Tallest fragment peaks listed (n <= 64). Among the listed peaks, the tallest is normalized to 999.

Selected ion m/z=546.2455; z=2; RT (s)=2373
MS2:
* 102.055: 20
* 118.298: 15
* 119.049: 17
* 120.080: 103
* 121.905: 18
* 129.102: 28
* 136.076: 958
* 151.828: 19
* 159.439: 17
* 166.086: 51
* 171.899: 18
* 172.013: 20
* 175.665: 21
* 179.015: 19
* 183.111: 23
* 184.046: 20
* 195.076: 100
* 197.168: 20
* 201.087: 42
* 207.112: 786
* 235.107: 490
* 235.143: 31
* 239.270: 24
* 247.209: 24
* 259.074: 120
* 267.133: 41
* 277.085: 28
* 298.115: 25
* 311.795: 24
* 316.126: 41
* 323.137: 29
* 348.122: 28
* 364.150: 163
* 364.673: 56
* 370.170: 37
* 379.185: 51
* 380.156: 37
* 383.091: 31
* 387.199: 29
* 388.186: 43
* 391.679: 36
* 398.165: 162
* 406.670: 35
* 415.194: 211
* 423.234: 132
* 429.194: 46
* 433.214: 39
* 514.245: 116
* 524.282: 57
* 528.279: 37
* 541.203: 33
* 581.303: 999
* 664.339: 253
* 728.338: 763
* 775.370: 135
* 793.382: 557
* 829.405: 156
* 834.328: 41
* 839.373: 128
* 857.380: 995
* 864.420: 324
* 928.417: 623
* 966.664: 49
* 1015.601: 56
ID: YAEM(+15.99)GTRTF
Posterior probability: 99%
Competing matches: none close
Molecular formula: C47H70N12O16S; Theoretical neutral mass: 1090.4753 Da; Mass error: +1.0 ppm; Explained intensity: 82%; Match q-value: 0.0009; Source protein: UDP-glucose:glycoprotein glucosyltransferase 2 (UGGT2, Q9NYU1); Protein's organism: Homo sapiens; Order not shown by the fragments: none
Peak assignments: y1 166.09 | y2 267.13 | y3 423.23 | y4 524.28 | y5 581.30 | y6 728.34 | y6 2+ 364.67 | y7 857.38 | y7 2+ 429.19 | y8 928.42 | b2 235.11 | b3 364.15 | y6-CH4SO 664.34 | y7-CH4SO 793.38 | y7-H2O 839.37 | y8-CH4SO 864.42 | a2 207.11 | parent-CH4SO 2+ 514.25 | int. AE 201.09 | int. EM(+15.99)-H2O 259.07 | int. EM(+15.99) 277.09 | int. AEM(+15.99) 348.12 | imm E 102.06 | imm F 120.08 | imm Y 136.08

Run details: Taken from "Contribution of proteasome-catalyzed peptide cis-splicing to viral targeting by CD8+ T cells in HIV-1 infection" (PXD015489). The biological source of the sample is Homo sapiens. The sample: strain: CD4.221 HLA-C*03:03 transfectant; material: B cell line cells; treatment: HIV-1 NL4-3 infection; extract: HLA class I-bound peptides (W6/32 immunoprecipitation). There was no protease digestion in this experiment. Acquisition was done on Orbitrap Fusion Lumos.